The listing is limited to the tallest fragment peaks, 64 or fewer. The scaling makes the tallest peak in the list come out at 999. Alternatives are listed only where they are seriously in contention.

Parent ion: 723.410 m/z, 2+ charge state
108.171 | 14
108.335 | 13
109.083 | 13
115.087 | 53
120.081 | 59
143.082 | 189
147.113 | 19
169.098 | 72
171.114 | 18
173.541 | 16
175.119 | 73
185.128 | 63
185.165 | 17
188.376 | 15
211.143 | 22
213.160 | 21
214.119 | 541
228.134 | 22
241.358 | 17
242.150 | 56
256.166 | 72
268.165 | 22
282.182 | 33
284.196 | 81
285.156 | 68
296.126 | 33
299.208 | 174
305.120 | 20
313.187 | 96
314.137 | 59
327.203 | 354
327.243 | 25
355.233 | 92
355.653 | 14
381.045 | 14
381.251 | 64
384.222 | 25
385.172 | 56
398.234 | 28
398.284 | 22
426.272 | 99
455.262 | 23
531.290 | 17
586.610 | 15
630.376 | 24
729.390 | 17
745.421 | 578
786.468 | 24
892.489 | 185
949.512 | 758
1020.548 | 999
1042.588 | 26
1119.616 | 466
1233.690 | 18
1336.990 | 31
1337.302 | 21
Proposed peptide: AAALVAGFPTTTAVR
P(correct): 0.99
Modified residues: none | Formula: C65H108N18O19 | Calculated mass: 1444.8038 Da | Source protein: 3-ketoacyl-CoA thiolase (BJF96_g2955, A0A2J8E927) | Species: Verticillium dahliae | Residues whose order the peaks leave open: P9-V14
What each peak is: 115.087 = a2; 120.081 = F immonium; 143.082 = b2; 171.114 = internal VA; 175.119 = y1; 185.128 = internal AL; 185.165 = internal LV-CO; 213.160 = internal LV; 214.119 = b3; 228.134 = internal VAG; 256.166 = internal AAL; 284.196 = internal ALV; 299.208 = a4; 327.203 = b4; 355.233 = internal AALV; 426.272 = b5; 745.421 = y7; 892.489 = y8; 949.512 = y9; 1020.548 = y10; 1119.616 = y11

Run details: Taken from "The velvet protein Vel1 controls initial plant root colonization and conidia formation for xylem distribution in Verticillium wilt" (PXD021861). The sample was obtained from Verticillium dahliae JR2. Digested with trypsin. Instrument used: Q Exactive HF. Multiply charged fragments may be listed at their singly charged m/z, since the data were charge-deconvoluted.